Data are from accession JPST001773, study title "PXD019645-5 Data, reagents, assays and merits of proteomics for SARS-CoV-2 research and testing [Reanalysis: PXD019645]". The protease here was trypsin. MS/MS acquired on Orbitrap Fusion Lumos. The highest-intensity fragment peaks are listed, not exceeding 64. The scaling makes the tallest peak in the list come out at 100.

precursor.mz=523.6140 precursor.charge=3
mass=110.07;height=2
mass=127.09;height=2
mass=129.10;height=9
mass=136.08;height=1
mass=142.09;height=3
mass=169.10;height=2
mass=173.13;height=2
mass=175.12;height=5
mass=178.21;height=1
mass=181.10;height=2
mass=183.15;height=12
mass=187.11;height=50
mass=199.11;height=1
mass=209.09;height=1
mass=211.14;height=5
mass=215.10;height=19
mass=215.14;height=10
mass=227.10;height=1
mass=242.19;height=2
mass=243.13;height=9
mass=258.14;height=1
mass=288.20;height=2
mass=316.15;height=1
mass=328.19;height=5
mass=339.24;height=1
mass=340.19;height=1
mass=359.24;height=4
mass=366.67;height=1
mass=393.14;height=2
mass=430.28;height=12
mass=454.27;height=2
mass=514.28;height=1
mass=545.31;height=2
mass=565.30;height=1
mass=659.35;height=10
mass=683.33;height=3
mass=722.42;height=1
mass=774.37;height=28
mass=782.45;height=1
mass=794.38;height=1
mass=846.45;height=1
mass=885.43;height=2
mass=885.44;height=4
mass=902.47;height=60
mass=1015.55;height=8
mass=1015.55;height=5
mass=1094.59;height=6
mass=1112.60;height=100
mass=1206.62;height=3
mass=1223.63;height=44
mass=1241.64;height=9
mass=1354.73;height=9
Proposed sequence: DVIEPIKDNDAAIR
Confidence in the match: high
Runners-up: none close
Modifications: none
Formula: C67H113N19O24
Intensity explained: 90%
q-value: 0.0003
Precursor neutral mass: 1567.820 Da
Order not shown by the fragments: D1-V2
Peak labels:
175.12 y1
183.15 internal-PI-CO
187.11 a2
199.11 internal-EP-CO
209.09 internal-EP-H2O
211.14 internal-PI
215.10 b2
215.14 internal-IE-CO
227.10 internal-EP
242.19 internal-IK
243.13 internal-IE
288.20 y2
328.19 b3
339.24 internal-PIK
340.19 internal-IEP
359.24 y3
430.28 y4
454.27 internal-PIKD
545.31 y5
659.35 y6
683.33 internal-PIKDND
774.37 y7
885.44 y8-NH3
902.47 y8
1015.55 y9
1094.59 y10-H2O
1112.60 y10
1223.63 y11-H2O
1241.64 y11
1354.73 y12